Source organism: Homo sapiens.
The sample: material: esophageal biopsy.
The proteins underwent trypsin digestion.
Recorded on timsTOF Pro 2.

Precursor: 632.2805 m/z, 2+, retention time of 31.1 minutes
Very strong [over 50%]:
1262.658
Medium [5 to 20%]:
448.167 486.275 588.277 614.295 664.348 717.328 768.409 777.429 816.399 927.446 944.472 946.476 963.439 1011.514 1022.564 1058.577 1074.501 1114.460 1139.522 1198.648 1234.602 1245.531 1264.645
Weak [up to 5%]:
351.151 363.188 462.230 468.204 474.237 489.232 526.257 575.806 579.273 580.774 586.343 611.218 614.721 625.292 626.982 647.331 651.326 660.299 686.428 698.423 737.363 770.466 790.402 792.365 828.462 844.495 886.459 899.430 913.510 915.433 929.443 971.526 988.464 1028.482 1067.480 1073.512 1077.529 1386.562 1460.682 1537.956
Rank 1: NWM[+15.9949]VGGEGGAGGR (confidence 90%)
Modifications: oxidation on M3
Chemical formula: C51H78N18O18S
Precursor mass error: +0.2 ppm
Share of listed intensity explained: 12%
Source protein: Ubiquinol-cytochrome-c reductase complex assembly factor 3 (UQCC3, Q6UW78)
Location: 79-91
Organism: Homo sapiens
Measured neutral mass: 1262.546 Da
Order not fixed by the main ion series: N1-W2, G6-E7, G8-R13
Assignments: 448.17 b3; 474.24 y6; 660.30 y8; 717.33 y9; 816.40 y10; 899.43 y11-CH4SO; 963.44 y11